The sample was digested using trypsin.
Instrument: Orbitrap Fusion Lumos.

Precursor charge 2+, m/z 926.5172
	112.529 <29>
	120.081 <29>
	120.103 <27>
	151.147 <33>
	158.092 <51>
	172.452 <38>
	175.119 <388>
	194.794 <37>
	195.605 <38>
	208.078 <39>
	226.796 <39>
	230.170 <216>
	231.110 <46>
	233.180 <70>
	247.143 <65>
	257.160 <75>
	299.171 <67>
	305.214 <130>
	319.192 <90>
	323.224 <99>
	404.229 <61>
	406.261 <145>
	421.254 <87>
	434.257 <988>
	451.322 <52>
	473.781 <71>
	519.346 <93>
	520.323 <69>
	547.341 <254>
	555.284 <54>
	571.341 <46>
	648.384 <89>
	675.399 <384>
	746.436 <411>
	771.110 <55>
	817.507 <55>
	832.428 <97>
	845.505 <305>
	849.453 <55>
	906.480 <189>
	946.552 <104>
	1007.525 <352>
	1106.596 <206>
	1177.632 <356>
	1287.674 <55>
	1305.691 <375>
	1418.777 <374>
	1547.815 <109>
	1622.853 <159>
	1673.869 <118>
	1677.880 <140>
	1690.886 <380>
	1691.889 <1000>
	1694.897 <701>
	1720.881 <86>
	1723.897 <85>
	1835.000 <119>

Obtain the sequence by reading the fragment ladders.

The uncharged mass of the precursor at m/z 926.5172 (2+) is 1851.020 Da.

y series, read from the C-terminus, starting from water plus a proton (19.018):
y1 175.119: +156.101 = R
y3 421.254: +246.135 = tentatively F + V, order unknown
y4 520.323: +99.069 = V
y5 648.384: +128.061 = Q
y7 849.453: +201.069 = tentatively N + S, order unknown
y8 906.480: +57.027 = G
y9 1007.525: +101.045 = T
y10 1106.596: +99.071 = V
y11 1177.632: +71.036 = A
y12 1305.691: +128.059 = Q
y13 1418.777: +113.086 = L/I
What remains between the final y ion and the whole peptide (MH+)? 433.25 = E with the terminal +304.21

Start at 1.007 (a proton) and follow the b series from the N-terminus:
b1 434.257: +433.250 = E with the terminal +304.21
b2 547.341: +113.084 = L/I
b3 675.399: +128.058 = Q
b4 746.436: +71.037 = A
b5 845.505: +99.069 = V
b6 946.552: +101.047 = T

That gives [+304.2071]-ELQAVTG[gap 201.069]QV[gap 246.135]R; these steps do not settle the rest. Mass does not tell L from I, so L stands for either.

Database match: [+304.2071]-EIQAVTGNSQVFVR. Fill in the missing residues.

201.069 = NS (calculated 201.075)
246.135 = FV (calculated 246.137)
Whole peptide: calculated 1851.018 Da, measured 1851.020.

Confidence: 99%
Marked peaks: 120.081: imm. F, 158.092: y1-NH3, 175.119: y1, 247.143: internal VF, 257.160: y2-NH3, 299.171: internal QAV, 305.214: intact tag, 404.229: y3-NH3, 406.261: a1, 421.254: y3, 434.257: b1, 519.346: a2, 520.323: y4, 547.341: b2, 648.384: y5, 675.399: b3, 746.436: b4, 817.507: a5, 832.428: y7-NH3, 845.505: b5, 849.453: y7, 906.480: y8, 946.552: b6, 1007.525: y9, 1106.596: y10, 1177.632: y11, 1287.674: y12-H2O, 1305.691: y12, 1418.777: y13